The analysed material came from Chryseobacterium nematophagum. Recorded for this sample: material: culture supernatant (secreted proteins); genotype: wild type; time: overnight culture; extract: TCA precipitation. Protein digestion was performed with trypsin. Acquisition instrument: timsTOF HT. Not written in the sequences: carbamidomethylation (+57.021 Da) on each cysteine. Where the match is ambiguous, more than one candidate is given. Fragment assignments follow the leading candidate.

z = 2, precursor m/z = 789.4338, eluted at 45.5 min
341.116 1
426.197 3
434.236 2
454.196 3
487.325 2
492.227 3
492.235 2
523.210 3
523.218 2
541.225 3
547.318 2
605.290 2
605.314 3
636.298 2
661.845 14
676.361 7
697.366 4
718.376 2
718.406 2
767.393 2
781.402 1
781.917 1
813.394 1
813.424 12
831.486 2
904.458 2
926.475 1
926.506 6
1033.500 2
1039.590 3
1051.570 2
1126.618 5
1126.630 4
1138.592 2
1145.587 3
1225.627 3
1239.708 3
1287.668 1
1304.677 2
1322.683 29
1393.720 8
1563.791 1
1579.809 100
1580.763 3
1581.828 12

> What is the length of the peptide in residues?
Residues: 15.

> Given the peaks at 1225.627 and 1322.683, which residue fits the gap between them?
Gap: 97.056 | Match: proline (P) | Residue mass: 97.053

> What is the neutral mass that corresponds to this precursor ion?
It is 1576.853 Da, since (m/z − 1.00728) × 2 gives that value.

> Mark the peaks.
  492.227 y4
  605.314 y5
  718.406 y6
  831.486 y7
  1051.570 y9
  1138.592 y10
  1225.627 y11
  1322.683 y12
  661.845 y12 2+
  1393.720 y13
  697.366 y13 2+
  1304.677 y12-H2O
  605.290 PSSGYL internal

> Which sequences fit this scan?
* ALAPSSGYLLITEDK: very high

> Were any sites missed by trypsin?
No site was missed.

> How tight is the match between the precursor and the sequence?
We calculate m/z 789.4247, so the error is +11.5 ppm.